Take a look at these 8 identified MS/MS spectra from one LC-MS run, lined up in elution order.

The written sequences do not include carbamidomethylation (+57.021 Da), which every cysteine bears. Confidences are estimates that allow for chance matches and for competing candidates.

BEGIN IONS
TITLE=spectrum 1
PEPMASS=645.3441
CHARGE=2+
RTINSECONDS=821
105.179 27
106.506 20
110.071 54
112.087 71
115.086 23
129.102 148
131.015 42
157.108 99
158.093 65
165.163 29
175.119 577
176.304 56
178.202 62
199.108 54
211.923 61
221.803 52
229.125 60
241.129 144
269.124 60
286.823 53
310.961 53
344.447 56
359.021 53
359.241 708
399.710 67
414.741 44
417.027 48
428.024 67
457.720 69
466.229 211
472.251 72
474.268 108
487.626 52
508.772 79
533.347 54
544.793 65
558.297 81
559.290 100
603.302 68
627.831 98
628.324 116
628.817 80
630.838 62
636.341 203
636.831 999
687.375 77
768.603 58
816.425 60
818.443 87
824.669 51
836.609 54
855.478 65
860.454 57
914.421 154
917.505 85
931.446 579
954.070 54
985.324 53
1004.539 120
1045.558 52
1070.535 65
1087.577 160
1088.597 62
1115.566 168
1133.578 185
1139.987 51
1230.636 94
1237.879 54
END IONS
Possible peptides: {"RESVSKEDLAR": "secure, 99%"}
Annotation: 175.119 -> y1, 359.241 -> y3, 474.268 -> y4, 603.302 -> y5, 818.443 -> y7, 917.505 -> y8, 1004.539 -> y9, 1133.578 -> y10, 472.251 -> b4, 559.290 -> b5, 687.375 -> b6, 816.425 -> b7, 931.446 -> b8, 466.229 -> b8²⁺, 1115.566 -> b10, 558.297 -> b10²⁺, 157.108 -> y1-H2O, 158.093 -> y1-NH3, 269.124 -> b2-NH3, 399.710 -> b7-H2O²⁺, 914.421 -> b8-NH3, 457.720 -> b8-NH3²⁺, 1087.577 -> a10, 636.341 -> parent-H2O²⁺, 636.831 -> parent-NH3²⁺, 112.087 -> imm. R-NH3

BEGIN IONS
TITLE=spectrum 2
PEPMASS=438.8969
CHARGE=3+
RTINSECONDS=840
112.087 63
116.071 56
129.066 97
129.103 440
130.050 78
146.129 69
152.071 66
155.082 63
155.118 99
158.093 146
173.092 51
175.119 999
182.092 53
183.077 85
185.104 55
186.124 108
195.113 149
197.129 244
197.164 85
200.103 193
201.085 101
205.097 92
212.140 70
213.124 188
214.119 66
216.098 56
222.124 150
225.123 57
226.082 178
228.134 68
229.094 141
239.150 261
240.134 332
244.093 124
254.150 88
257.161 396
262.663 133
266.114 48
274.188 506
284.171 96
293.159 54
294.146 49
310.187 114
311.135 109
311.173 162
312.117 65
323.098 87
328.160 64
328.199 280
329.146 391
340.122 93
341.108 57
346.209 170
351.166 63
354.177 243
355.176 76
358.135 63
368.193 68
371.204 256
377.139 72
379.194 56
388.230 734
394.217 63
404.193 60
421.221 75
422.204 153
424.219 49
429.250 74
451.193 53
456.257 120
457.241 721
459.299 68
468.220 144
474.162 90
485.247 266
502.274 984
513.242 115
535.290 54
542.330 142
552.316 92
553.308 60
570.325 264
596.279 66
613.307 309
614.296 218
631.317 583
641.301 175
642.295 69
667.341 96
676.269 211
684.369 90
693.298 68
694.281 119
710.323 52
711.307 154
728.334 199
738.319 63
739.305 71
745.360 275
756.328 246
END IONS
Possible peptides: {"KQAEINENNVR": "secure, 99%"}
Annotation: 175.119 -> y1, 274.188 -> y2, 388.230 -> y3, 502.274 -> y4, 631.317 -> y5, 745.360 -> y6, 257.161 -> b2, 328.199 -> b3, 457.241 -> b4, 570.325 -> b5, 684.369 -> b6, 158.093 -> y1-NH3, 371.204 -> y3-NH3, 485.247 -> y4-NH3, 613.307 -> y5-H2O, 614.296 -> y5-NH3, 728.334 -> y6-NH3, 239.150 -> b2-H2O, 240.134 -> b2-NH3, 310.187 -> b3-H2O, 311.173 -> b3-NH3, 552.316 -> b5-H2O, 667.341 -> b6-NH3, 542.330 -> a5, 173.092 -> AE-CO internal, 183.077 -> AE-H2O internal, 186.124 -> NV-CO internal, 200.103 -> QA internal, 201.085 -> AE internal, 214.119 -> NV internal, 216.098 -> NE-CO internal, 226.082 -> NE-H2O internal, 228.134 -> IN internal, 229.094 -> NN internal, 244.093 -> NE internal, 311.135 -> QAE-H2O internal, 328.160 -> NNV internal, 329.146 -> QAE internal, 358.135 -> NEN internal, 112.087 -> imm. R-NH3

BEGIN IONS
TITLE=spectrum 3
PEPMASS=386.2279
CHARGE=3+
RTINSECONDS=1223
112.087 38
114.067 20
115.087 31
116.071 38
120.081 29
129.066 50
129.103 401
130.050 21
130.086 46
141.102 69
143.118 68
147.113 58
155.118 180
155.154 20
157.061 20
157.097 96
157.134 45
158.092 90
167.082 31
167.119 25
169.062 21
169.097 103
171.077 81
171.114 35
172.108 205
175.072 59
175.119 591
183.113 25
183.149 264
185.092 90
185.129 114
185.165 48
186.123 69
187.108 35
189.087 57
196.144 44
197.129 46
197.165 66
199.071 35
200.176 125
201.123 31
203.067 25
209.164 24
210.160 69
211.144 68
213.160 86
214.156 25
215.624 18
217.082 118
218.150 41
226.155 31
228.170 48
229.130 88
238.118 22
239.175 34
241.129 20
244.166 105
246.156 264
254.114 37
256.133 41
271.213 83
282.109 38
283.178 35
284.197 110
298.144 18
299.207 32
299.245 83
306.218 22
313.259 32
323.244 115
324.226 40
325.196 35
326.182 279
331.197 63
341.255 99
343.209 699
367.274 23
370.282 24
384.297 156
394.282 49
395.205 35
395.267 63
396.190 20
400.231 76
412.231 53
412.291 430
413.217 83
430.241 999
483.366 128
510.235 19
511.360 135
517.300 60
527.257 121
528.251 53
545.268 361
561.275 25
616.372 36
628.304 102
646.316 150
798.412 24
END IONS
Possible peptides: {"KVLAVTDSPAR": "secure, 99%"}
Annotation: 175.119 -> y1, 246.156 -> y2, 343.209 -> y3, 172.108 -> y3²⁺, 430.241 -> y4, 215.624 -> y4²⁺, 545.268 -> y5, 646.316 -> y6, 228.170 -> b2, 341.255 -> b3, 412.291 -> b4, 511.360 -> b5, 158.092 -> y1-NH3, 229.130 -> y2-NH3, 325.196 -> y3-H2O, 326.182 -> y3-NH3, 412.231 -> y4-H2O, 413.217 -> y4-NH3, 527.257 -> y5-H2O, 628.304 -> y6-H2O, 798.412 -> y8-H2O, 210.160 -> b2-H2O, 211.144 -> b2-NH3, 323.244 -> b3-H2O, 324.226 -> b3-NH3, 394.282 -> b4-H2O, 395.267 -> b4-NH3, 200.176 -> a2, 313.259 -> a3, 384.297 -> a4, 483.366 -> a5, 141.102 -> PA-CO internal, 143.118 -> AV-CO internal, 157.097 -> SP-CO internal, 157.134 -> LA-CO internal, 167.082 -> SP-H2O internal, 169.097 -> PA internal, 171.114 -> AV internal, 175.072 -> DS-CO internal, 183.113 -> VT-H2O internal, 185.092 -> SP internal, 185.129 -> LA internal, 185.165 -> VL-CO internal, 189.087 -> TD-CO internal, 199.071 -> TD-H2O internal, 201.123 -> VT internal, 203.067 -> DS internal, 213.160 -> VL internal, 217.082 -> TD internal, 284.197 -> VLA internal, 112.087 -> imm. R-NH3

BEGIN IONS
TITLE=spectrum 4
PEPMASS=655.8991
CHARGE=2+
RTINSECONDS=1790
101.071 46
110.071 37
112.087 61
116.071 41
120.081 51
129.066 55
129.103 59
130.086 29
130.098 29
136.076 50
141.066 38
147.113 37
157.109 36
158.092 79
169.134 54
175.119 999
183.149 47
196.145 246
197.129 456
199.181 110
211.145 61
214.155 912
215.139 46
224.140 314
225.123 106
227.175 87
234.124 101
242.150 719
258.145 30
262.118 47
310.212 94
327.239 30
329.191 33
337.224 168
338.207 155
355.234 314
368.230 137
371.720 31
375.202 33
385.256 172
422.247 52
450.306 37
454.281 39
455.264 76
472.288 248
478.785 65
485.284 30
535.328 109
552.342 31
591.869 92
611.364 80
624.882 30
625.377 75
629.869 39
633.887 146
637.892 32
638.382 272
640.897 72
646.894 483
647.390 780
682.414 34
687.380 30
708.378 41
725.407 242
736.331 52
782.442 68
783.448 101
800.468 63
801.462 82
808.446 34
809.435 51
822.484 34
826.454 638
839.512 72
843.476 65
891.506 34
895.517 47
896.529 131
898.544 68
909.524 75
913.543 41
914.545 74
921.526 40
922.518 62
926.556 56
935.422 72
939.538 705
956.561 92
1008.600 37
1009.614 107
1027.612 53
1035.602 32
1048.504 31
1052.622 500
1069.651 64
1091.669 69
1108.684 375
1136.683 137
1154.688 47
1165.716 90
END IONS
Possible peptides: {"QLILTNRSPIR": "secure, 99%"}
Annotation: 175.119 -> y1, 385.256 -> y3, 472.288 -> y4, 371.720 -> y6²⁺, 843.476 -> y7, 422.247 -> y7²⁺, 956.561 -> y8, 478.785 -> y8²⁺, 1069.651 -> y9, 535.328 -> y9²⁺, 591.869 -> y10²⁺, 242.150 -> b2, 355.234 -> b3, 839.512 -> b7, 1136.683 -> b10, 157.109 -> y1-H2O, 158.092 -> y1-NH3, 368.230 -> y3-NH3, 454.281 -> y4-H2O, 455.264 -> y4-NH3, 611.364 -> y5-NH3, 725.407 -> y6-NH3, 826.454 -> y7-NH3, 939.538 -> y8-NH3, 1052.622 -> y9-NH3, 1165.716 -> y10-NH3, 224.140 -> b2-H2O, 225.123 -> b2-NH3, 337.224 -> b3-H2O, 338.207 -> b3-NH3, 450.306 -> b4-H2O, 552.342 -> b5-NH3, 822.484 -> b7-NH3, 909.524 -> b8-NH3, 101.071 -> a1, 214.155 -> a2, 327.239 -> a3, 1108.684 -> a10, 646.894 -> parent-H2O²⁺, 647.390 -> parent-NH3²⁺, 183.149 -> PI-CO internal, 197.129 -> LT-H2O internal, 199.181 -> LI-CO internal, 211.145 -> PI internal, 215.139 -> LT internal, 227.175 -> LI internal, 485.284 -> LTNR internal, 112.087 -> imm. R-NH3

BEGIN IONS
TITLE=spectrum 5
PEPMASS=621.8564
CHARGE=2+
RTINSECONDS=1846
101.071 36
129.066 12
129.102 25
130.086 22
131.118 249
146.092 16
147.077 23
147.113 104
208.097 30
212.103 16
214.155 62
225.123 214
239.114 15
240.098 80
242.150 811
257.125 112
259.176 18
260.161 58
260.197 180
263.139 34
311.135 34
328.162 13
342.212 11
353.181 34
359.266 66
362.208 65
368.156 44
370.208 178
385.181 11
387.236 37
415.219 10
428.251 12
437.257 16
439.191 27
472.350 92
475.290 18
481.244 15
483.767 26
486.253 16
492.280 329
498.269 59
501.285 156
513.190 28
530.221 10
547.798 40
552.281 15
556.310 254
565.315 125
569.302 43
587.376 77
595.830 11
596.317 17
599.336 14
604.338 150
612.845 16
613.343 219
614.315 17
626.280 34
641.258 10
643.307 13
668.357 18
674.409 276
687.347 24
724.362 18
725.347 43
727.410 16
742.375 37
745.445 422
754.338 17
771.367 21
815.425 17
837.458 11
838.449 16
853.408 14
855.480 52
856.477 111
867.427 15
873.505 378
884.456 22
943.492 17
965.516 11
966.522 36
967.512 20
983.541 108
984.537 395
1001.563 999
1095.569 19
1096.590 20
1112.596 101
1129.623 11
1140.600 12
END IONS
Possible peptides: {"LQQQASDLVLK": "secure, 99%"}
Annotation: 147.113 -> y1, 260.197 -> y2, 359.266 -> y3, 472.350 -> y4, 587.376 -> y5, 674.409 -> y6, 745.445 -> y7, 873.505 -> y8, 437.257 -> y8²⁺, 1001.563 -> y9, 501.285 -> y9²⁺, 1129.623 -> y10, 565.315 -> y10²⁺, 242.150 -> b2, 370.208 -> b3, 498.269 -> b4, 569.302 -> b5, 771.367 -> b7, 884.456 -> b8, 1096.590 -> b10, 129.102 -> y1-H2O, 130.086 -> y1-NH3, 856.477 -> y8-NH3, 428.251 -> y8-H2O²⁺, 984.537 -> y9-NH3, 492.280 -> y9-H2O²⁺, 1112.596 -> y10-NH3, 556.310 -> y10-H2O²⁺, 225.123 -> b2-NH3, 353.181 -> b3-NH3, 481.244 -> b4-NH3, 552.281 -> b5-NH3, 754.338 -> b7-NH3, 867.427 -> b8-NH3, 214.155 -> a2, 342.212 -> a3, 613.343 -> parent-NH3²⁺, 257.125 -> QQ internal, 328.162 -> QQA internal, 385.181 -> QQQ internal, 415.219 -> SDLV internal, 101.071 -> imm. Q

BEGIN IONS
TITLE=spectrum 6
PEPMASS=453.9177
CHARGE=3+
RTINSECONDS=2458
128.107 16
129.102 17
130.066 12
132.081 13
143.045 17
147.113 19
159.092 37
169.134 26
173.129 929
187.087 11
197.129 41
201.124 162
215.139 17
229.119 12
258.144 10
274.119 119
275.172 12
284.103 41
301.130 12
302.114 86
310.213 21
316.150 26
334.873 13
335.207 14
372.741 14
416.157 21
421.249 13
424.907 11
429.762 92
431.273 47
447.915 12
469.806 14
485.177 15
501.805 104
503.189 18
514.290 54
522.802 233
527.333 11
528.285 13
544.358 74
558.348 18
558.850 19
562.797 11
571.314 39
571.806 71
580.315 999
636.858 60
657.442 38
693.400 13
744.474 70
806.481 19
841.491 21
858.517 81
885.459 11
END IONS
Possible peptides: {"SLDWNSLLRQK": "secure, 99%"}
Annotation: 147.113 -> y1, 275.172 -> y2, 431.273 -> y3, 544.358 -> y4, 657.442 -> y5, 744.474 -> y6, 372.741 -> y6²⁺, 858.517 -> y7, 429.762 -> y7²⁺, 522.802 -> y8²⁺, 580.315 -> y9²⁺, 636.858 -> y10²⁺, 424.907 -> y10³⁺, 201.124 -> b2, 316.150 -> b3, 129.102 -> y1-H2O, 258.144 -> y2-NH3, 527.333 -> y4-NH3, 841.491 -> y7-NH3, 421.249 -> y7-NH3²⁺, 514.290 -> y8-NH3²⁺, 571.314 -> y9-H2O²⁺, 571.806 -> y9-NH3²⁺, 173.129 -> a2, 447.915 -> parent-H2O³⁺, 229.119 -> LD internal, 274.119 -> DW-CO internal, 301.130 -> WN internal, 302.114 -> DW internal, 416.157 -> DWN internal, 503.189 -> DWNS internal, 159.092 -> imm. W

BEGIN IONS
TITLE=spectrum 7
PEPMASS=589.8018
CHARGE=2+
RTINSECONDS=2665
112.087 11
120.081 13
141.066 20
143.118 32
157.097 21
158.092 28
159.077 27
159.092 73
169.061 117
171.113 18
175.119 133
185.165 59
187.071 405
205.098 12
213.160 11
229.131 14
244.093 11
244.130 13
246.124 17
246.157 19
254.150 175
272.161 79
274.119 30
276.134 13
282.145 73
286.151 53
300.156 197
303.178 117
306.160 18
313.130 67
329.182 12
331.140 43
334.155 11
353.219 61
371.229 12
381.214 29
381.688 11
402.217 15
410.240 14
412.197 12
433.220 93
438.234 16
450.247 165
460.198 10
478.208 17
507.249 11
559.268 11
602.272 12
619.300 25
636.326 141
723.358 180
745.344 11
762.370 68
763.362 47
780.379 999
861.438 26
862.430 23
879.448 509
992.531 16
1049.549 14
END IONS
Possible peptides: {"EGIVGSWFGAR": "secure, 99%"}
Annotation: 175.119 -> y1, 246.157 -> y2, 303.178 -> y3, 450.247 -> y4, 636.326 -> y5, 723.358 -> y6, 780.379 -> y7, 879.448 -> y8, 992.531 -> y9, 1049.549 -> y10, 187.071 -> b2, 300.156 -> b3, 158.092 -> y1-NH3, 229.131 -> y2-NH3, 286.151 -> y3-NH3, 433.220 -> y4-NH3, 619.300 -> y5-NH3, 762.370 -> y7-H2O, 381.688 -> y7-H2O²⁺, 861.438 -> y8-H2O, 862.430 -> y8-NH3, 169.061 -> b2-H2O, 282.145 -> b3-H2O, 381.214 -> b4-H2O, 438.234 -> b5-H2O, 159.077 -> a2, 272.161 -> a3, 143.118 -> GI-CO internal, 157.097 -> VG internal, 171.113 -> GI internal, 185.165 -> IV-CO internal, 205.098 -> FG internal, 213.160 -> IV internal, 244.130 -> VGS internal, 246.124 -> SW-CO internal, 274.119 -> SW internal, 276.134 -> FGA internal, 306.160 -> WF-CO internal, 313.130 -> GSW-H2O internal, 331.140 -> GSW internal, 334.155 -> WF internal, 478.208 -> GSWF internal, 112.087 -> imm. R-NH3, 120.081 -> imm. F, 159.092 -> imm. W

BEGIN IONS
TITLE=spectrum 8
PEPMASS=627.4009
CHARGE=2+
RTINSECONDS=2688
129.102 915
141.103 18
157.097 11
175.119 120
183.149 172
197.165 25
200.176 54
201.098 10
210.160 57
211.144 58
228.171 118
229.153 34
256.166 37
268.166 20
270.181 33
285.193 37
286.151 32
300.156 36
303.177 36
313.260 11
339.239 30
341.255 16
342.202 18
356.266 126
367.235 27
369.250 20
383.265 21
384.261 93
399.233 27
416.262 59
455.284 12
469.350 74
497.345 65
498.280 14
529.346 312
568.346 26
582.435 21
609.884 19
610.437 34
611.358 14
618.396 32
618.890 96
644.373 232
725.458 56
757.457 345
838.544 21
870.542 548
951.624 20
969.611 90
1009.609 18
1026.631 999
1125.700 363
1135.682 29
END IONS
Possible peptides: {"KVGVLLDILQR": "secure, 99%"}
Annotation: 175.119 -> y1, 303.177 -> y2, 416.262 -> y3, 529.346 -> y4, 644.373 -> y5, 757.457 -> y6, 870.542 -> y7, 969.611 -> y8, 1026.631 -> y9, 1125.700 -> y10, 228.171 -> b2, 285.193 -> b3, 384.261 -> b4, 497.345 -> b5, 725.458 -> b7, 838.544 -> b8, 951.624 -> b9, 286.151 -> y2-NH3, 399.233 -> y3-NH3, 1009.609 -> y9-NH3, 210.160 -> b2-H2O, 211.144 -> b2-NH3, 268.166 -> b3-NH3, 367.235 -> b4-NH3, 200.176 -> a2, 356.266 -> a4, 469.350 -> a5, 618.396 -> parent-H2O²⁺, 618.890 -> parent-NH3²⁺, 129.102 -> VG-CO internal, 157.097 -> VG internal, 256.166 -> VGV internal, 270.181 -> GVL internal, 342.202 -> LLD internal, 369.250 -> VGVL internal, 383.265 -> GVLL internal, 455.284 -> LLDI internal

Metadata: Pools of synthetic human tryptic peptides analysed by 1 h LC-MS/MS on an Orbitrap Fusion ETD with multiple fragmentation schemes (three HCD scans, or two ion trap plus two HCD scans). Experimental condition: run type: standard. Frag. method: HCD. The peptides are synthetic standards.